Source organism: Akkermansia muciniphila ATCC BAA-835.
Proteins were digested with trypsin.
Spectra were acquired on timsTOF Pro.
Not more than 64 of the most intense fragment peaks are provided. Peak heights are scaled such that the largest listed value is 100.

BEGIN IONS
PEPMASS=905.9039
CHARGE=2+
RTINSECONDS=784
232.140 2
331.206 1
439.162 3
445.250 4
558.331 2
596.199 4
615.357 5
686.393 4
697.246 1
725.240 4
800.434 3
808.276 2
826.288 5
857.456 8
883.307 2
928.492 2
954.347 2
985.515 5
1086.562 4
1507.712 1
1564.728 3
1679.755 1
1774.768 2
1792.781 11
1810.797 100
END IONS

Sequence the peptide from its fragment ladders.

Taking the precursor at m/z 905.9039 with its charge of 2+, we get a neutral mass of 1809.793 Da.

y series, reading in from the C-terminus, initial value water plus a proton (19.018):
y2 232.140: +213.122 = maybe G + R, or N + V; order not shown
y3 331.206: +99.066 = V
y4 445.250: +114.044 = N
y5 558.331: +113.081 = L/I
y6 615.357: +57.026 = G
y7 686.393: +71.036 = A
y8 800.434: +114.041 = N
y9 857.456: +57.022 = G
y10 928.492: +71.036 = A
y11 985.515: +57.023 = G
y12 1086.562: +101.047 = T
y? 1507.712: +421.150 = an unresolved gap
y? 1564.728: +57.016 = G
y? 1679.755: +115.027 = D
The whole peptide (MH+) lies 131.05 above the last y ion, matching M

b series, read from the N-terminus, beginning at a proton (1.007):
b? 596.199: +595.192 = an unresolved gap
b? 725.240: +129.041 = E
b? 826.288: +101.048 = T
b? 883.307: +57.019 = G
b? 954.347: +71.040 = A

The complement of y 1507.712 lies 292.10 from b 596.199: maybe E + Y; order not shown

Reading, N- to C-terminus: MDG[292.10 Da]ETGAGNAGLNV[213.122 Da] (unresolved stretches are given as masses). Any L could be I.

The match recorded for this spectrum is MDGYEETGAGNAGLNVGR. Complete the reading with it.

292.10: YE, 292.106 by calculation
213.122: GR, 213.123 by calculation
The whole peptide comes to 1809.795 Da, against 1809.793 measured.

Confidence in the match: high
Fragment assignments:
232.140: y2
331.206: y3
445.250: y4
558.331: y5
596.199: b5
615.357: y6
686.393: y7
697.246: a6
725.240: b6
800.434: y8
808.276: b7-18
826.288: b7
857.456: y9
883.307: b8
928.492: y10
954.347: b9
985.515: y11
1086.562: y12
1507.712: y15
1564.728: y16
1679.755: y17
1810.797: prec